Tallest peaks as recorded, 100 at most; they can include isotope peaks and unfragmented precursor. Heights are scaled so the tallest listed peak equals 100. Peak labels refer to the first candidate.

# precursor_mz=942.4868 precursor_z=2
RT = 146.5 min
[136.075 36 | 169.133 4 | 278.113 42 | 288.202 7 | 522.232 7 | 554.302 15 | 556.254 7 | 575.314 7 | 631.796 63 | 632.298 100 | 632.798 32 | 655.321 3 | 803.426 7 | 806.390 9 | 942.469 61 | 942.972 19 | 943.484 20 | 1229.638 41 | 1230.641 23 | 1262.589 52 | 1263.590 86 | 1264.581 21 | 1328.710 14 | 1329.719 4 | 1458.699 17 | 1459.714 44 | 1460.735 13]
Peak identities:
ion	m/z
y6	575.314
y8	803.426
y13	1229.638
y14	1328.710
b7	556.254
b8	655.321
y13 13C	1230.641
y14 13C	1329.719
Proposed peptide: AAGPAGMVGGQAIDLGSVGQK
Chance of being right: 60%
Neutral mass: 1882.959 Da
Looks chimeric with: GGYFPVPPFDHDHEIR, charge 2, m/z 941.94; its peaks: b3 278.113, y2 288.202, b5 522.232, y4 554.302, y6 806.390, y10 1262.589, y12 1458.699

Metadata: Biological source: Pseudomonas putida KT2440. Recorded for this sample: strain: PaW85 (KT2440 isogenic); material: whole cells; genotype: truA deletion; medium: M9 glucose + casamino acids; time: mid-log phase. Protease for the digest: trypsin. The mass spectrometer was LTQ Orbitrap XL.